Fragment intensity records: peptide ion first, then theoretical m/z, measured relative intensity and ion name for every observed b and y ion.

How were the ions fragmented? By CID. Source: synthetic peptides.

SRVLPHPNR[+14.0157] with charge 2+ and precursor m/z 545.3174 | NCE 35
(901.500 200) <b8>
(846.494 190) <y7>
(787.457 10) <b7>
(747.426 110) <y6>
(690.405 360) <b6>
(634.342 290) <y5>
(553.346 20) <b5>
(537.289 999) <y4>
(501.801 50) <y8++>
(456.293 120) <b4>
(451.254 80) <b8++>
(400.230 90) <y3>
(374.217 10) <y6++>
(345.706 20) <b6++>
(343.209 50) <b3>
(317.675 30) <y5++>
(269.148 20) <y4++>
(244.140 70) <b2>
(228.650 10) <b4++>
(189.135 110) <y1>

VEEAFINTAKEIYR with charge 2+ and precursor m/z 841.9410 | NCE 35
(1508.763 40) <b13>
(1454.764 50) <y12>
(1345.700 50) <b12>
(1325.721 80) <y11>
(1254.684 270) <y10>
(1232.616 80) <b11>
(1107.616 649) <y9>
(994.532 999) <y8>
(975.478 20) <b9>
(904.441 10) <b8>
(880.489 310) <y7>
(803.393 20) <b7>
(792.407 190) <y13++>
(779.441 240) <y6>
(727.886 609) <y12++>
(708.404 210) <y5>
(689.350 50) <b6>
(663.364 320) <y11++>
(627.846 240) <y10++>
(616.812 20) <b11++>
(580.309 210) <y4>
(576.266 80) <b5>
(554.311 80) <y9++>
(497.769 50) <y8++>
(451.266 120) <y3>
(440.748 10) <y7++>
(429.198 80) <b4>
(358.161 60) <b3>
(338.182 50) <y2>

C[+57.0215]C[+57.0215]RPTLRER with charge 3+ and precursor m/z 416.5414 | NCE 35
(788.354 20) <b6>
(771.447 10) <y6>
(675.270 40) <b5>
(574.222 40) <b4>
(573.347 30) <y4>
(544.293 70) <y8++>
(537.253 509) <b8++>
(477.170 200) <b3>
(472.731 250) <b7++>
(464.278 150) <y7++>
(460.263 180) <y3>
(394.681 509) <b6++>
(386.227 999) <y6++>
(337.701 140) <y5++>
(321.069 100) <b2>
(304.162 130) <y2>
(287.177 80) <y4++>
(239.088 50) <b3++>
(230.635 70) <y3++>
(175.119 330) <y1>

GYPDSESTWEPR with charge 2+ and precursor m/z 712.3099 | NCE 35
(1203.528 40) <y10>
(1152.448 40) <b10>
(1106.475 10) <y9>
(1023.405 40) <b9>
(991.448 20) <y8>
(904.416 20) <y7>
(837.326 10) <b8>
(775.373 50) <y6>
(688.341 20) <y5>
(649.246 20) <b6>
(602.267 999) <y10++>
(587.294 30) <y4>
(401.214 50) <y3>
(272.172 70) <y2>

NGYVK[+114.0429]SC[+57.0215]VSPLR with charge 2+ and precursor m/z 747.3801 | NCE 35
(1319.641 130) <b11>
(1206.557 10) <b10>
(1159.625 370) <y9>
(1109.504 210) <b9>
(1060.557 609) <y8>
(1022.472 270) <b8>
(923.404 70) <b7>
(818.419 999) <y7>
(763.373 70) <b6>
(731.387 340) <y6>
(690.359 859) <y11++>
(676.341 410) <b5>
(661.848 300) <y10++>
(660.324 110) <b11++>
(603.782 60) <b10++>
(580.316 260) <y9++>
(571.356 170) <y5>
(555.256 30) <b9++>
(530.782 180) <y8++>
(511.740 20) <b8++>
(472.288 709) <y4>
(462.206 30) <b7++>
(434.203 160) <b4>
(409.713 190) <y7++>
(385.256 410) <y3>
(382.190 20) <b6++>
(335.135 440) <b3>
(288.203 30) <y2>

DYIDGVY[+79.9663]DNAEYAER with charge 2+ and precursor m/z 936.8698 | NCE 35
(1698.621 80) <b14>
(1594.642 20) <y13>
(1569.578 50) <b13>
(1498.541 110) <b12>
(1481.558 280) <y12>
(1366.531 360) <y11>
(1335.478 110) <b11>
(1309.510 70) <y10>
(1210.441 999) <y9>
(1206.435 70) <b10>
(1135.398 70) <b9>
(1021.355 90) <b8>
(967.412 270) <y8>
(906.328 240) <b7>
(879.356 190) <y14++>
(852.385 170) <y7>
(797.825 260) <y13++>
(741.283 240) <y12++>
(738.342 170) <y6>
(683.769 90) <y11++>
(667.305 240) <y5>
(663.298 210) <b6>
(655.258 20) <y10++>
(605.724 50) <y9++>
(564.230 50) <b5>
(538.262 220) <y4>
(507.209 80) <b4>
(484.209 10) <y8++>
(426.696 30) <y7++>
(392.182 50) <b3>
(375.199 120) <y3>
(304.162 40) <y2>
(279.098 50) <b2>

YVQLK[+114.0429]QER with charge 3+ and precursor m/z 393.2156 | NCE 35
(746.420 20) <b5>
(674.358 40) <y4>
(507.788 330) <y7++>
(504.282 160) <b4>
(502.264 50) <b7++>
(458.254 999) <y6++>
(437.743 20) <b6++>
(432.220 749) <y3>
(373.713 390) <b5++>
(337.683 709) <y4++>
(304.162 210) <y2>
(263.139 500) <b2>
(216.614 40) <y3++>
(175.119 130) <y1>

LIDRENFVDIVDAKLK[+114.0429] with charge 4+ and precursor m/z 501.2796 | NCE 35
(1102.553 90) <b9>
(987.526 30) <b8>
(900.551 10) <y7>
(888.457 120) <b7>
(871.478 10) <b15++>
(814.936 20) <b14++>
(787.467 280) <y6>
(741.389 40) <b6>
(715.370 100) <b12++>
(688.399 999) <y5>
(657.856 40) <b11++>
(631.361 120) <y10++>
(630.342 829) <y15+++>
(627.346 20) <b5>
(608.322 719) <b10++>
(592.648 839) <y14+++>
(581.321 10) <b15+++>
(573.372 230) <y4>
(557.827 250) <y9++>
(551.780 430) <b9++>
(543.626 40) <b14+++>
(508.293 40) <y8++>
(494.267 80) <b8++>
(459.258 30) <y11+++>
(450.779 80) <y7++>
(444.732 210) <b7++>
(421.243 20) <y10+++>
(394.237 260) <y6++>
(374.240 130) <y2>
(372.220 110) <y9+++>
(371.198 50) <b6++>
(344.703 100) <y5++>
(339.198 10) <y8+++>
(287.190 120) <y4++>
(261.156 110) <y1>
(230.138 20) <y5+++>
(227.175 130) <b2>
(187.624 20) <y2++>